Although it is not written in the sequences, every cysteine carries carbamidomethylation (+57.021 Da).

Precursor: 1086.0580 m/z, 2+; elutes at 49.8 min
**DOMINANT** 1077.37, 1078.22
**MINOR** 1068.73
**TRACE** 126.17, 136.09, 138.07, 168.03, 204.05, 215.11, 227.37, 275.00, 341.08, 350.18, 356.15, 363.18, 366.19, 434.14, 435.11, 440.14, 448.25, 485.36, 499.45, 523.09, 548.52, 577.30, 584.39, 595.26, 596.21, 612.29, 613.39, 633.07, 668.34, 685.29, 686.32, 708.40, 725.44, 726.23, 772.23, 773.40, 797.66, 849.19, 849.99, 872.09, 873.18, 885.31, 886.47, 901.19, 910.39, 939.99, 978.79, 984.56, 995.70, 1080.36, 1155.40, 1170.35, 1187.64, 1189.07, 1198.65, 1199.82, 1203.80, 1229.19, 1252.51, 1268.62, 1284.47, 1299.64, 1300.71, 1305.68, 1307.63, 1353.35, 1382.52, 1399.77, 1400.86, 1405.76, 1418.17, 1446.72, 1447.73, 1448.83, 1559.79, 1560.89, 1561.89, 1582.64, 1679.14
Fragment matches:
  363.18 y3+
  434.14 y4+
  435.11 y4+ isotope
  584.39 a6+
  595.26 b6-NH3+
  596.21 b6-NH3+ isotope
  612.29 b6+
  613.39 b6+ isotope
  685.29 y6+
  708.40 b7-NH3+
  725.44 b7+
  772.23 y7+
  773.40 y7+ isotope
  849.19 y15++
  885.31 y8+
  886.47 y8+ isotope
  984.56 y9+
  1068.73 b10-H2O+ or y10-NH3+
  1077.37 parent-H2O++
  1187.64 b11+
  1198.65 y11+
  1199.82 y11+ isotope
  1268.62 b12-H2O+
  1299.64 y12+
  1399.77 b13+
  1400.86 b13+ isotope
  1446.72 y13+
  1447.73 y13+ isotope
  1559.79 y14+
Likeliest peptide: QSSATHLFTLTVLSNHASEK
ID confidence: very high, 99%
Mods: none; Elemental formula: C94H151N27O32; Precursor mass error: -0.2 ppm; Cleavages seen: 11 of 19; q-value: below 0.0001; Protein: Rho guanine nucleotide exchange factor 26 (Arhgef26, D3YYY8); Organism: Mus musculus; Measured neutral mass: 2170.101 Da; Residues whose order the peaks leave open: Q1-T5, L10-T11, N15-H16, S18-K20

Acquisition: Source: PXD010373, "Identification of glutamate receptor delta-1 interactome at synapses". The biological source of the sample is Mus musculus. Experimental condition: strain: Swiss; material: brain synaptic membrane fraction; time: postnatal day 15; extract: immunoprecipitation, on-bead tryptic digest. Proteolysis: trypsin. MS instrument: Orbitrap Fusion Lumos | fragmentation: HCD. MS2 resolution: low (0.5 m/z tolerance).